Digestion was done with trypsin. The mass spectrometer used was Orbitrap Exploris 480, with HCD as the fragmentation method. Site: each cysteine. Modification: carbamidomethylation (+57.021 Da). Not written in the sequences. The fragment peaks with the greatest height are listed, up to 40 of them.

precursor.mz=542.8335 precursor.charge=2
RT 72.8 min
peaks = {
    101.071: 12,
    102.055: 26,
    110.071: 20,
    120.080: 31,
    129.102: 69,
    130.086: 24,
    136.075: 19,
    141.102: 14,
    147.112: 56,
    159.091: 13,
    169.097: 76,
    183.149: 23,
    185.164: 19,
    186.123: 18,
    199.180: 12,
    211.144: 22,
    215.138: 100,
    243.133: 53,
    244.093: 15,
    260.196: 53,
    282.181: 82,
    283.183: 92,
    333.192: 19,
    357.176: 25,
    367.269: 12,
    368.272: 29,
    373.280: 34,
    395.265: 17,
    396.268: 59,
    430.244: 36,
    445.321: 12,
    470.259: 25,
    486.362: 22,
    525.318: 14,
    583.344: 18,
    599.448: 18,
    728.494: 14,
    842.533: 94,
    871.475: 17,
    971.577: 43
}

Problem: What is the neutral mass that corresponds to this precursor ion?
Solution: 1083.652 Da, i.e. (m/z − 1.00728) × 2.

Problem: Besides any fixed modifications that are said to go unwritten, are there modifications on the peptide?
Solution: None to report.

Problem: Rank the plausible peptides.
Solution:
  LENEIILIK - 99%

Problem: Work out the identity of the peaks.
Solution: imm E at 102.06; y1-H2O at 129.10; y1-NH3 at 130.09; y1 at 147.11; a2 at 215.14; b2 at 243.13; y2 at 260.20; b3 at 357.18; y3 at 373.28; internal NEII at 470.26; y4 at 486.36; y5 at 599.45; y6 at 728.49; y7 at 842.53; y8 at 971.58

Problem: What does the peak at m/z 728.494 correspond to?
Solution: m/z 728.494 is identified as y6, representing the last 6 residues (EIILIK), charge 1+.

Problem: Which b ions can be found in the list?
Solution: b2 and b3.

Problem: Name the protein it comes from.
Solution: Alanine racemase (alr, A0A6N2WA54, Bacteroides intestinalis), residues 456 to 464 (shared; other genes: 4).

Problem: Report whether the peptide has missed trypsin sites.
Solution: Zero missed sites.